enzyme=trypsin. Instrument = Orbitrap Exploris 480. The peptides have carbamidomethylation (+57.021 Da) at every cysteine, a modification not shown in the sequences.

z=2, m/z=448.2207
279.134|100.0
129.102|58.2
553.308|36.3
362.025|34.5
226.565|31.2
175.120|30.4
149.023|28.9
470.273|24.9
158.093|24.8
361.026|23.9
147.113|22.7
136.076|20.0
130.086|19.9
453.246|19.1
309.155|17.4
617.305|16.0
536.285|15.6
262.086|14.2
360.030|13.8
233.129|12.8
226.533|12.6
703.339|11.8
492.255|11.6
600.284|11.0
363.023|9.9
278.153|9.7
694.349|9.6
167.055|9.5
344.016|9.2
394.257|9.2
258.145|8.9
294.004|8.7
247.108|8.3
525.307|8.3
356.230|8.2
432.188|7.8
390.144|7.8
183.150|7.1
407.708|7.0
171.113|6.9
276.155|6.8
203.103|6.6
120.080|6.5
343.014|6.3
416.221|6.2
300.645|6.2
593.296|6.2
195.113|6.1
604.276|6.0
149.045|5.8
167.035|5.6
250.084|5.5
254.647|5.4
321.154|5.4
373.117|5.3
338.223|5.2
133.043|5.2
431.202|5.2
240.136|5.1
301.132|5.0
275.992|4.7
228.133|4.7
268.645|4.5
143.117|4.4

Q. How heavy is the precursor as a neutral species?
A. Multiplying (m/z − 1.00728) by 2 gives a neutral mass of 894.427 Da.

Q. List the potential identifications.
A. KVQNM[Oxidation]PY (fairly high)

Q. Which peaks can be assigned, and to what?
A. 136.076 immonium Y, 279.134 y2, 300.645 b5-NH3²⁺, 309.155 b5²⁺, 338.223 b3-H2O, 356.230 b3, 390.144 QNM[Oxidation] internal, 416.221 parent-CH4SO²⁺, 453.246 b4-NH3, 470.273 b4, 553.308 b5-CH4SO, 600.284 b5-NH3, 604.276 y5-CH4SO, 617.305 b5, 703.339 y6-CH4SO

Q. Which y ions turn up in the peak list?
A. y2.

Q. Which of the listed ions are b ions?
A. b3, b4 and b5.

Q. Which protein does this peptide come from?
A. Pyridoxal 5'-phosphate synthase subunit PdxS (pdxS, A0ABX5QT63), residues 172 to 178.

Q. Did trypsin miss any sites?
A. The count is 1, after K1.